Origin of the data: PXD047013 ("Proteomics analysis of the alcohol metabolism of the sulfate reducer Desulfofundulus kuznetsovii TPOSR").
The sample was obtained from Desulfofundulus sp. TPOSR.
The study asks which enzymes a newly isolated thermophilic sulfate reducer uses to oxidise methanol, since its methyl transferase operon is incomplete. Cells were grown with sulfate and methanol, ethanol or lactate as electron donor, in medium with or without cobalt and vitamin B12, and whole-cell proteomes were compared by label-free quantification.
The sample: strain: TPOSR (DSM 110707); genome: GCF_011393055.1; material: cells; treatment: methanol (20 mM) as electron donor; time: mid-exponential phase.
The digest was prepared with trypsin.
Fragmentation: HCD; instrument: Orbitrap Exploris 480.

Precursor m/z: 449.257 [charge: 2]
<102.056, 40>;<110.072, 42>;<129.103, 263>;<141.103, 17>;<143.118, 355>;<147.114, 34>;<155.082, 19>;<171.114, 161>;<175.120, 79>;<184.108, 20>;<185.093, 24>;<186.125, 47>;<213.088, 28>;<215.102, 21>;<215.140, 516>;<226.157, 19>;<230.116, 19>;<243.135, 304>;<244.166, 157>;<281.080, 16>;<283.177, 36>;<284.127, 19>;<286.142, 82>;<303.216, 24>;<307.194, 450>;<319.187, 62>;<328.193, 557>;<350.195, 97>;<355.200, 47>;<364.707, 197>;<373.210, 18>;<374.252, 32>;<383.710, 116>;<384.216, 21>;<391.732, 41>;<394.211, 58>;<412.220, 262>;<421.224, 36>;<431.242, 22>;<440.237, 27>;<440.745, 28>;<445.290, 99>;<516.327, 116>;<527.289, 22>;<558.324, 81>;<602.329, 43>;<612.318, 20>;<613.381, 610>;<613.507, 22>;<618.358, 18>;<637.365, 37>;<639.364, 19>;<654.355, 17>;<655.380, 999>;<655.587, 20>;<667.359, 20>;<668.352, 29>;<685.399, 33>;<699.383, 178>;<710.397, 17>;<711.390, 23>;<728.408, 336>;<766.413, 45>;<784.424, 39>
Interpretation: IEPGKEPK
Confidence: almost certain, 99%
Modified residues: none
Elemental formula: C40H68N10O13
Calculated mass: 896.4967 Da
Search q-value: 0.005
Measured neutral mass: 896.499 Da
Residues the ladder does not order: G4-K5
Labelled peaks:
<102.056, 40> <E immonium>;<110.072, 42> <?>;<129.103, 263> <y1-H2O>;<141.103, 17> <?>;<143.118, 355> <?>;<147.114, 34> <y1>;<155.082, 19> <internal PG>;<171.114, 161> <?>;<175.120, 79> <?>;<184.108, 20> <?>;<185.093, 24> <?>;<186.125, 47> <internal GK>;<213.088, 28> <?>;<215.102, 21> <?>;<215.140, 516> <a2>;<226.157, 19> <y2-H2O>;<230.116, 19> <?>;<243.135, 304> <b2>;<244.166, 157> <y2>;<281.080, 16> <?>;<283.177, 36> <internal PGK>;<284.127, 19> <internal EPG>;<286.142, 82> <?>;<303.216, 24> <?>;<307.194, 450> <?>;<319.187, 62> <y6-H2O²⁺>;<328.193, 557> <y6²⁺>;<350.195, 97> <?>;<355.200, 47> <y3-H2O>;<364.707, 197> <?>;<373.210, 18> <y3>;<374.252, 32> <?>;<383.710, 116> <y7-H2O²⁺>;<384.216, 21> <?>;<391.732, 41> <?>;<394.211, 58> <?>;<412.220, 262> <internal EPGK>;<421.224, 36> <?>;<431.242, 22> <?>;<440.237, 27> <?>;<440.745, 28> <p-NH3²⁺>;<445.290, 99> <?>;<516.327, 116> <?>;<527.289, 22> <?>;<558.324, 81> <y5>;<602.329, 43> <?>;<612.318, 20> <?>;<613.381, 610> <?>;<613.507, 22> <?>;<618.358, 18> <?>;<637.365, 37> <y6-H2O>;<639.364, 19> <?>;<654.355, 17> <b6>;<655.380, 999> <y6>;<655.587, 20> <?>;<667.359, 20> <?>;<668.352, 29> <?>;<685.399, 33> <?>;<699.383, 178> <?>;<710.397, 17> <?>;<711.390, 23> <?>;<728.408, 336> <?>;<766.413, 45> <y7-H2O>;<784.424, 39> <y7>